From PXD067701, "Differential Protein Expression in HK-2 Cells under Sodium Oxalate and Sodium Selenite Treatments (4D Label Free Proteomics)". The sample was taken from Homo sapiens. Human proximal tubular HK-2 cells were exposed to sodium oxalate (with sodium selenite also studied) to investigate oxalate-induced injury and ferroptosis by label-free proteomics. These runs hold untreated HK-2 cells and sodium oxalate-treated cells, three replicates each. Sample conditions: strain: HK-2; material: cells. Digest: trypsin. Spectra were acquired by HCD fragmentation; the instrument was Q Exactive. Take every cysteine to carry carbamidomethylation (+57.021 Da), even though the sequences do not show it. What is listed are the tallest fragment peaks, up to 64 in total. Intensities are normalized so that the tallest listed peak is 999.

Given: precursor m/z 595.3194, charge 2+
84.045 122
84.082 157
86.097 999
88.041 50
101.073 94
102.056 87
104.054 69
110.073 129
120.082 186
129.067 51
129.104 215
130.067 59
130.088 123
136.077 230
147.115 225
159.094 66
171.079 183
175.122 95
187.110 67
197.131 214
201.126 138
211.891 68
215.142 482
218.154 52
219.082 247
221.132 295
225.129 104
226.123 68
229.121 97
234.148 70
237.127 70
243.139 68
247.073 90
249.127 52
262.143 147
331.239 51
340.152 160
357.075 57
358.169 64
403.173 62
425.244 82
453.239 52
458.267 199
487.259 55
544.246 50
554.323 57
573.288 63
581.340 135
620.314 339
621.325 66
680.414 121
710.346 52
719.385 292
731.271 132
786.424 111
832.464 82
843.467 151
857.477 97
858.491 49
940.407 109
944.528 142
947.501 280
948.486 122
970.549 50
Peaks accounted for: 147.115 (y1 +K), 218.154 (y2 +A), 331.239 (y3 +L), 620.314 (y5 +CE), 719.385 (y6 +V), 832.464 (y7 +L), 947.501 (y8 +D), 243.139 (b2 +EI), 358.169 (b3 +D), 129.104 (y1-H2O), 130.088 (y1-NH3), 201.126 (y2-NH3), 225.129 (b2-H2O), 340.152 (b3-H2O), 453.239 (b4-H2O), 102.056 (a1), 215.142 (a2), 403.173 (internal CEL), 84.045 (Imm-E-H2O), 84.082 (Imm-K-NH3), 86.097 (Imm-L/I), 88.041 (Imm-D)
ID: EIDLVCELAK
Reliability: 0.99
Lower-ranked matches: none in contention
Calculated monoisotopic mass: 1188.6060 Da
Error: +15.3 ppm
Share of listed intensity explained: 48%
Backbone bonds with an ion: 7 of 9
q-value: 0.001
Source protein: Monofunctional C1-tetrahydrofolate synthase, mitochondrial (MTHFD1L, Q6UB35)
Location: 809-818
Neutral mass: 1188.624 Da
Specificity: one end was not made by the enzyme
Stretches of unproven order: E1-I2, C6-E7